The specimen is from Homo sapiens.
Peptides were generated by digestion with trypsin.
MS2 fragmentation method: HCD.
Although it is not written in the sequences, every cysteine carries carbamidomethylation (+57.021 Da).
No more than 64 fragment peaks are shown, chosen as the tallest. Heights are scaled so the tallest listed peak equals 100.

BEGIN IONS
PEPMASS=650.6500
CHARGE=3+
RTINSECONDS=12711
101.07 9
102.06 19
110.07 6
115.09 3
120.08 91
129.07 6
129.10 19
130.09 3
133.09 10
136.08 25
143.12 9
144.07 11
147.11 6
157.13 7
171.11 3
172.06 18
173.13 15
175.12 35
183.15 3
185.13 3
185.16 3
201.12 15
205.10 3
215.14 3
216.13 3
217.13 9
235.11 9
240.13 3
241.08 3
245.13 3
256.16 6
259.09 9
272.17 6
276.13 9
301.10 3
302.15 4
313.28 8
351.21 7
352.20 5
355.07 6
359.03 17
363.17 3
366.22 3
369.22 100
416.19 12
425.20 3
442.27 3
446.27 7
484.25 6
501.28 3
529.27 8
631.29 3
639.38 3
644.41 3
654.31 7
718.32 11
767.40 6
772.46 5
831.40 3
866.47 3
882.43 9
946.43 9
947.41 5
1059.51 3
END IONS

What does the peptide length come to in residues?
Residue count: 18.

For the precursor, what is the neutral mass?
It is 1948.928 Da, since (m/z − 1.00728) × 3 gives that value.

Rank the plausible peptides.
GAFSPFGNIIDLSM(+15.99)DPPR (99%)

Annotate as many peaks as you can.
{"a2": 101.07, "imm F": 120.08, "b2": 129.07, "int. LS-28": 173.13, "y1": 175.12, "int. LS": 201.12, "int. FG": 205.10, "int. PF-28": 217.13, "int. FS": 235.11, "int. PF": 245.13, "y2": 272.17, "b3": 276.13, "int. PFG": 302.15, "y3-18": 351.21, "y3-17": 352.20, "b4": 363.17, "y3": 369.22, "int. PFGN": 416.19, "y4": 484.25, "int. PFGNI": 529.27, "y5": 631.29, "y6": 718.32, "y7": 831.40, "y8-64": 882.43, "y8": 946.43, "y9": 1059.51}

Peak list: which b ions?
b2, b3 and b4.